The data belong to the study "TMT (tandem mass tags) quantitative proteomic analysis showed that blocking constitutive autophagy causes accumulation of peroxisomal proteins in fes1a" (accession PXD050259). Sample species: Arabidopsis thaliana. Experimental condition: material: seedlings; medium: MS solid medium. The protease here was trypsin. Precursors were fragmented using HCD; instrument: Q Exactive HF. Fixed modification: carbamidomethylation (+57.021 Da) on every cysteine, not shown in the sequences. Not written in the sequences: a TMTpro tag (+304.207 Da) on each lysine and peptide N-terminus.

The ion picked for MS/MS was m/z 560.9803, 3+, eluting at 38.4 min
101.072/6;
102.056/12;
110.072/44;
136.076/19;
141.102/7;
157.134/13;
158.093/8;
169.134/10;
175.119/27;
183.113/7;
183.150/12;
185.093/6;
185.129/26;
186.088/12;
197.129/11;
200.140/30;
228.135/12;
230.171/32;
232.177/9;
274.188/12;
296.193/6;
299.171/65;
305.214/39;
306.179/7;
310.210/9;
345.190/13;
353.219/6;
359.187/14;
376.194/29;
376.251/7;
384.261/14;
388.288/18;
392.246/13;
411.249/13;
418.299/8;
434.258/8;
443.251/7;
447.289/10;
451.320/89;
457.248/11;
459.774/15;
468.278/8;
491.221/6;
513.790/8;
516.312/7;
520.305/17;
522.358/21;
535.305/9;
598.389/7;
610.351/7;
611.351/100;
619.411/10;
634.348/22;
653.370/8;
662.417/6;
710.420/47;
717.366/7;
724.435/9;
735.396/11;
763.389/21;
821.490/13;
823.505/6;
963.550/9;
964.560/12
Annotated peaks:
451.320: y1
611.351: y2
306.179: y2^2
724.435: y3
821.490: y4
411.249: y4^2
459.774: y5^2
392.246: b1
520.305: b2
634.348: b3
763.389: b4
735.396: a4
101.072: immonium Q
102.056: immonium E
305.214: cleaved tag
Plausible peptides:
1) SQNEPPLCK	99%
PTMs: only the fixed ones; Elemental formula: C60[13C]14H123N15[15N]4O22S; Error: +1.7 ppm